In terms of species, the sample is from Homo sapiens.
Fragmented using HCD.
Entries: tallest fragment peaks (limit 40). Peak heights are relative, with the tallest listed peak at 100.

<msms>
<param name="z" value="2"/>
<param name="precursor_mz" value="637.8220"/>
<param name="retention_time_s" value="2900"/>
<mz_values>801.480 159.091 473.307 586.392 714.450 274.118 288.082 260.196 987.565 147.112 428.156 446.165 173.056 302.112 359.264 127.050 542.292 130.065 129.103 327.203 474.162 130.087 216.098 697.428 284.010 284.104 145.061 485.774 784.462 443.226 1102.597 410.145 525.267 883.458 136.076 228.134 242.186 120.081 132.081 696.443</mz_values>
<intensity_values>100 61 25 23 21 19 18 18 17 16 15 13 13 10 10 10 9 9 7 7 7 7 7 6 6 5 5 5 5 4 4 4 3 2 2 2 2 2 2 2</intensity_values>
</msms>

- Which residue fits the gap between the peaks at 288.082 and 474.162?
  The match is tryptophan (W): gap 186.080, residue mass 186.079.

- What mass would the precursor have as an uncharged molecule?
  Neutral mass: 1273.629 Da; formula: (m/z − 1.00728) × 2.

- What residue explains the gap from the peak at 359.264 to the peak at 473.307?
  Taking the difference yields 114.043, in agreement with asparagine (N), residue mass 114.043.

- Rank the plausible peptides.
  GDDWSQLNVLK (prob. 99%)

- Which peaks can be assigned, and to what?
  147.112 y1, 260.196 y2, 359.264 y3, 473.307 y4, 586.392 y5, 714.450 y6, 801.480 y7, 987.565 y8, 1102.597 y9, 173.056 b2, 288.082 b3, 474.162 b4, 129.103 y1-H2O, 130.087 y1-NH3, 242.186 y2-H2O, 697.428 y6-NH3, 784.462 y7-NH3, 485.774 y8-NH3++, 145.061 a2, 446.165 a4, 216.098 int(SQ), 228.134 int(LN), 274.118 int(WS), 302.112 int(DW), 327.203 int(LNV), 443.226 int(SQLN), 159.091 imm. W

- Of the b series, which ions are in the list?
  b2, b3 and b4.

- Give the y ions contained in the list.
  y1, y2, y3, y4, y5, y6, y7, y8 and y9.

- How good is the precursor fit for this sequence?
  The expected m/z is 637.8224, making the error -0.6 ppm.